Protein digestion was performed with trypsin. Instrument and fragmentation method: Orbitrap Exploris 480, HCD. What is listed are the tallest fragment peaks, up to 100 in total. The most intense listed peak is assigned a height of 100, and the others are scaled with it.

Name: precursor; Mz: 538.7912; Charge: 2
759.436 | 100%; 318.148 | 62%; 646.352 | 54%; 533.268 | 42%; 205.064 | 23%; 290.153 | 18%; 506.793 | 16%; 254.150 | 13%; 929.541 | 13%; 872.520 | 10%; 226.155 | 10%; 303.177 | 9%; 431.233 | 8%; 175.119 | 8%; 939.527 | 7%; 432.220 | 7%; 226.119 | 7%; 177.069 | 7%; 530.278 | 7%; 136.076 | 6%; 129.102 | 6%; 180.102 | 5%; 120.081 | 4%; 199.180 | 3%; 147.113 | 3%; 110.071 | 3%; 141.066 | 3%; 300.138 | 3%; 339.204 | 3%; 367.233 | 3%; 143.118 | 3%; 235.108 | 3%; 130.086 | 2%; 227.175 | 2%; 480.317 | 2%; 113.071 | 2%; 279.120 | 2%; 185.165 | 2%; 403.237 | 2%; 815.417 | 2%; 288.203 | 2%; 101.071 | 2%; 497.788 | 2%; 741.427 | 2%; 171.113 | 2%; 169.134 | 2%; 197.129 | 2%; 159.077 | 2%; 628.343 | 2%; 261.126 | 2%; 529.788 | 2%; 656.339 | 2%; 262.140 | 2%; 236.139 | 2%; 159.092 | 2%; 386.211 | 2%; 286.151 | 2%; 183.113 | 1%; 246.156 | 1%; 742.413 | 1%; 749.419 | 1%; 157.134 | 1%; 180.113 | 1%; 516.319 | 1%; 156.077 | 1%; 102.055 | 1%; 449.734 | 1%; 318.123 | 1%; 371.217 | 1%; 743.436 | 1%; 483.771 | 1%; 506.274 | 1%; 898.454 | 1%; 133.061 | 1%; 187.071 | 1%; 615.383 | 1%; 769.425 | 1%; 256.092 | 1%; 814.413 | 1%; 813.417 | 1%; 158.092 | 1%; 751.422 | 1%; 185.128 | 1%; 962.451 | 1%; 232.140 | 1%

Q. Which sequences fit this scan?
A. {"M[+15.9949]GILLTEGAR": 0.99}

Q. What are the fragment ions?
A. 102.055 [imm E], 141.066 [b2-64], 143.118 [internal-GI-28], 158.092 [y1-17], 159.077 [internal-EG-28], 171.113 [internal-GI], 175.119 [y1], 177.069 [a2], 187.071 [internal-EG], 199.180 [internal-IL-28], 205.064 [b2], 227.175 [internal-IL], 246.156 [y2], 254.150 [b3-64], 286.151 [y3-17], 290.153 [a3], 300.138 [b3-18], 303.177 [y3], 318.148 [b3], 367.233 [b4-64], 371.217 [y7-18^2+], 403.237 [a4], 431.233 [b4], 432.220 [y4], 480.317 [b5-64], 506.793 [precursor-64^2+], 529.788 [precursor-18^2+], 530.278 [precursor-17^2+], 533.268 [y5], 628.343 [y6-18], 646.352 [y6], 741.427 [y7-18], 742.413 [y7-17], 759.436 [y7], 813.417 [b8-18], 814.413 [b8-18 13C], 872.520 [y8], 929.541 [y9]

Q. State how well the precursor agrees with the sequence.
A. The theoretical m/z is 538.7921, which gives an error of -1.6 ppm.

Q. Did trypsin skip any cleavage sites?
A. Zero.